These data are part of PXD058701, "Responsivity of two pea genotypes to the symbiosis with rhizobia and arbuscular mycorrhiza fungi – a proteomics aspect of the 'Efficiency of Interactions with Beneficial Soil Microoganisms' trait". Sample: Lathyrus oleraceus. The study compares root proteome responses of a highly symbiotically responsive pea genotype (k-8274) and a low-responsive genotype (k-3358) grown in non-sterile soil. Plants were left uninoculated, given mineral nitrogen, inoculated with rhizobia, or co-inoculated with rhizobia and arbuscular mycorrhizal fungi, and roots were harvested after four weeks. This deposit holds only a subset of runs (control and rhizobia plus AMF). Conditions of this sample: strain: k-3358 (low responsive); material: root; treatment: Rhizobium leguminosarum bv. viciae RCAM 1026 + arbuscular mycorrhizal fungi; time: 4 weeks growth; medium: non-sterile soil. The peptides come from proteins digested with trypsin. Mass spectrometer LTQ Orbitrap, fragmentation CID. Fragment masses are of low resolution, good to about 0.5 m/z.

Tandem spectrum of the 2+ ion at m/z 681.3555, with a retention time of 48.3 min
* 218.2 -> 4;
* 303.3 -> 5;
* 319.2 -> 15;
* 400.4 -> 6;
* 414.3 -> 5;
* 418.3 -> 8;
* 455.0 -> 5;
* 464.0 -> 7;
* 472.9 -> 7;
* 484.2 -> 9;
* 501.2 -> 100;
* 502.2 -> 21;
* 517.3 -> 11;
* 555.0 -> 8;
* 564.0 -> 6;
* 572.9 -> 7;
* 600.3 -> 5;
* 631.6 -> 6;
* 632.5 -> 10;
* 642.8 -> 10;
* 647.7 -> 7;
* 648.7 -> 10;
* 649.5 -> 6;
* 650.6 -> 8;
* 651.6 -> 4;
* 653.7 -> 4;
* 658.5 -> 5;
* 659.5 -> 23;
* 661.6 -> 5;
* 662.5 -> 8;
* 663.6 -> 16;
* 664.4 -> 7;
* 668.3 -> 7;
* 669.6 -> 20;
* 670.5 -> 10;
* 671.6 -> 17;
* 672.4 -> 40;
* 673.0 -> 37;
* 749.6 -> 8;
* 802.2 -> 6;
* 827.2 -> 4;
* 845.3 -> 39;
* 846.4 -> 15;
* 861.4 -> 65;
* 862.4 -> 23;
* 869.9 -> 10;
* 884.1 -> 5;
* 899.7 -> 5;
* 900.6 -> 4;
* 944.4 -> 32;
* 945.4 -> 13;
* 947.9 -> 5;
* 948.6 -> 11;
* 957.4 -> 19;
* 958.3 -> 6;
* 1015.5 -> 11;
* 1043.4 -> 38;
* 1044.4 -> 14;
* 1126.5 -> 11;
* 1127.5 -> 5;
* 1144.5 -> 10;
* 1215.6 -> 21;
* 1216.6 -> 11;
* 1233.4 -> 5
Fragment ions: 218.2 y2 | 319.2 y3 | 418.3 y4 | 517.3 y5 | 861.4 y9 | 501.2 b4 | 845.3 b8 | 944.4 b9 | 1043.4 b10 | 1144.5 b11 | 1215.6 b12 | 484.2 b4-NH3 | 1126.5 b11-H2O | 1015.5 a10 | 672.4 parent-H2O++ | 502.2 b4 13C | 846.4 b8 13C | 862.4 y9 13C | 945.4 b9 13C | 1044.4 b10 13C | 1216.6 b12 13C
ID: RTQDGGTEVVTAK (confidence 99%)
Mass error: +1.3 ppm
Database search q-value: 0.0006
Source protein: Malate dehydrogenase (KIW84_044187, A0A9D5AQ33)
Protein's organism: Pisum sativum
Precursor neutral mass: 1360.696 Da